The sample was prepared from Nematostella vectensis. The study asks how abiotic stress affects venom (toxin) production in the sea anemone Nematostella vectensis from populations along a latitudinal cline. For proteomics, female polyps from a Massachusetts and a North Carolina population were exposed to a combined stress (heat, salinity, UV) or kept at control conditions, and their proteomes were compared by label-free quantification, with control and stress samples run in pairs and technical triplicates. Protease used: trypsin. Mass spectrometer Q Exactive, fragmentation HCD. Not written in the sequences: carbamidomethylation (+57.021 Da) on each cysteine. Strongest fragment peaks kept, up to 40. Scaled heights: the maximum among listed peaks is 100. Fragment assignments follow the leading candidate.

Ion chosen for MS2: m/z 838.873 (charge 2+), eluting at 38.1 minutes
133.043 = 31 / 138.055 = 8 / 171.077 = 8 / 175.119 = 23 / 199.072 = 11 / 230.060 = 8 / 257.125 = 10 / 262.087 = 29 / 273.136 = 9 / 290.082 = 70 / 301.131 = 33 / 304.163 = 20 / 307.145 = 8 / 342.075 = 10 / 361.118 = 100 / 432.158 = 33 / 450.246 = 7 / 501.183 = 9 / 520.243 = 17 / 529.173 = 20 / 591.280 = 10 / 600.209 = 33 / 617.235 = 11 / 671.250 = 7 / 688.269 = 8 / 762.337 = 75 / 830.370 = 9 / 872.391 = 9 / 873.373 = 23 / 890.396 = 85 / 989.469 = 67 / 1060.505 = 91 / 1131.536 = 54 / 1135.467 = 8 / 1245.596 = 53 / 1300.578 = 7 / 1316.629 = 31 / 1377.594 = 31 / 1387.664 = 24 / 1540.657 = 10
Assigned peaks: y1 (175.12), y2 (304.16), y4 (520.24), y5 (591.28), y7 (762.34), y8 (890.40), y9 (989.47), y10 (1060.51), y11 (1131.54), y12 (1245.60), y13 (1316.63), y14 (1387.66), b2 (290.08), b3 (361.12), b4 (432.16), b6 (617.24), b7 (688.27), y8-H2O (872.39), y8-NH3 (873.37), b5-NH3 (529.17), b6-NH3 (600.21), b7-NH3 (671.25), a1 (133.04), a2 (262.09), p-NH3^2 (830.37), int(AAN) (257.13)
Potential peptides: {"CEAANAAVQGNASEER": 0.99}
Modifications: only the fixed ones | Theoretical neutral mass: 1675.7220 Da | Explained intensity: 85% | Cleavages seen: 12 of 15 | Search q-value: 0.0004 | Organism: Nematostella vectensis | Observed mass: 1675.731 Da | Peptide ends: one end was not made by the enzyme